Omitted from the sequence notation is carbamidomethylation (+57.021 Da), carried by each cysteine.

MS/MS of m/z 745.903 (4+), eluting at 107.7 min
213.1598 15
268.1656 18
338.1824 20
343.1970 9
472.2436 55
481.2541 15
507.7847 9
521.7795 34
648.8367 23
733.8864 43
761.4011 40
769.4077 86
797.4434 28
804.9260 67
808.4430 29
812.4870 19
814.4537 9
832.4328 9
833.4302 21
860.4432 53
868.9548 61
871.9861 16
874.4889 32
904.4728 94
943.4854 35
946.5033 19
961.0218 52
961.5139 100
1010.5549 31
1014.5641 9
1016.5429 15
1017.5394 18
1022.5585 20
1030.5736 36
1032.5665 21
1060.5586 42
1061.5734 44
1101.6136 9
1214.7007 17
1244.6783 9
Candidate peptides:
1. TRMPFNLTVLAQAAGLAALEDTEHVRR - 0.90
Modifications: none
Intensity explained: 60%
Bonds covered: 10 of 26
Protein: Histidinol-phosphate aminotransferase (hisC, Q1D556)
Residues: 250-276
Neutral mass: 2979.583 Da
What each peak is: 797.4434 (y6), 648.8367 (y11++), 733.8864 (y13++), 769.4077 (y14++), 804.9260 (y15++), 868.9548 (y16++), 904.4728 (y17++), 961.0218 (y18++), 1010.5549 (y19++), 860.4432 (b7), 481.2541 (b8++), 1060.5586 (b9), 1244.6783 (b11), 943.4854 (b8-H2O), 472.2436 (b8-H2O++), 521.7795 (b9-H2O++), 1032.5665 (a9), 213.1598 (internal-VL)
Further peaks fit a co-eluting peptide: SVGVVANQPAVLAGVLDIDASIK (3+), giving 343.1970 (b4), 761.4011 (y7), 874.4889 (y8), 1022.5585 (b11), 1030.5736 (y10), 1101.6136 (y11), 1214.7007 (y12)

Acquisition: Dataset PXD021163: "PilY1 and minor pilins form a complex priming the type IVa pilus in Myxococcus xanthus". The material is from Myxococcus xanthus DK 1622. Experimental condition: strain: DK1622 derivative. Digestion enzyme: trypsin. Instrument used: Q Exactive.